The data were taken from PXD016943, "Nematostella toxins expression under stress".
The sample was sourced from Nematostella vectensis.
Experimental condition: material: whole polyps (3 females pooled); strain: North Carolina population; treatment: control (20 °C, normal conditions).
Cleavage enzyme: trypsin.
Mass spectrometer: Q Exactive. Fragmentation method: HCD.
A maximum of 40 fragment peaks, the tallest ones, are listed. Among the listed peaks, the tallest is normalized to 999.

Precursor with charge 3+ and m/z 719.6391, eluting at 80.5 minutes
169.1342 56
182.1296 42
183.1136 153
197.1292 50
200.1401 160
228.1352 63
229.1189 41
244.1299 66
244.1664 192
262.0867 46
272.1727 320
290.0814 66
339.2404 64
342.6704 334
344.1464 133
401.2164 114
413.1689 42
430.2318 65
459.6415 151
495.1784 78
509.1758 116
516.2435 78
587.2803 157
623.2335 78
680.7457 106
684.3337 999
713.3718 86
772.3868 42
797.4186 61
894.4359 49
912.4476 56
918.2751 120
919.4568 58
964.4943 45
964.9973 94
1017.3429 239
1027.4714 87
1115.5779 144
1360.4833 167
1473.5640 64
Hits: {"C(cam)EC(cam)SHEDVLDDLPADEPR": "99%"}
Elemental formula: C86H133N25O36S2; Precursor error: +7.8 ppm; Protein match: ADF-H domain-containing protein (NEMVEDRAFT_v1g236923, A7S4X7); Protein's organism: Nematostella vectensis
What each peak is:
684.33	y(6)
342.67	y(6)²⁺
272.17	y(2)
1017.34	b(8)
1360.48	b(11)
587.28	y(5)
459.64	b(7)²⁺
344.15	int(EDV)
918.28	b(7)
509.18	b(8)²⁺
401.22	y(3)
680.75	b(11)²⁺
1027.47	y(9)
516.24	y(4)
623.23	b(10)²⁺
290.08	b(2)
1473.56	b(12)
797.42	y(7)
912.45	y(8)
894.44	y(8)-H2O
262.09	a(2)
413.17	int(PADE)
229.12	int(LD)
Apparently also in the isolation window: QVGTDNSPLKPVFVQDGEPK/3 at m/z 719.05, with b(2) 228.14, y(2) 244.17, y(4) 430.23, y(7) 772.39, y(8) 919.46, y(10) 1115.58